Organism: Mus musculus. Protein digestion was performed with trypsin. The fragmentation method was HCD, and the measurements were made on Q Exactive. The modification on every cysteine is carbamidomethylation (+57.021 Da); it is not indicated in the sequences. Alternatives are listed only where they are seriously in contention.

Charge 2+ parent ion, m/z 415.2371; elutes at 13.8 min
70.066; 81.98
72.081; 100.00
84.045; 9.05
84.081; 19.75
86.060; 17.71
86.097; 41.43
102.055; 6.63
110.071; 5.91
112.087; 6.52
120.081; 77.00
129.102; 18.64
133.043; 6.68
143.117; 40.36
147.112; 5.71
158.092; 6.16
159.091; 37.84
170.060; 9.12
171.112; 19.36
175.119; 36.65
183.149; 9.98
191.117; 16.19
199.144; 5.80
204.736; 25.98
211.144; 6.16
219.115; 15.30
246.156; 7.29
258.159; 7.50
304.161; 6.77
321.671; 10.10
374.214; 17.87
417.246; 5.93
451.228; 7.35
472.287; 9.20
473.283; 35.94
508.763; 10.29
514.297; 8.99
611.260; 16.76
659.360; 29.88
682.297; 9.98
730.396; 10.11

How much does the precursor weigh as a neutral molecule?
That works out to 828.460 Da: (m/z − 1.00728) × 2.

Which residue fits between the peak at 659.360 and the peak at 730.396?
The gap is 71.036, which matches alanine (A), residue mass 71.037.

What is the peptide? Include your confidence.
VAWVQAR 0.99

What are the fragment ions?
72.081 [immonium V], 84.045 [immonium Q-NH3], 112.087 [immonium R-NH3], 143.117 [a2], 158.092 [y1-NH3], 159.091 [immonium W], 171.112 [b2], 175.119 [y1], 246.156 [y2], 321.671 [y5-NH3 2+], 374.214 [y3], 473.283 [y4], 659.360 [y5], 730.396 [y6]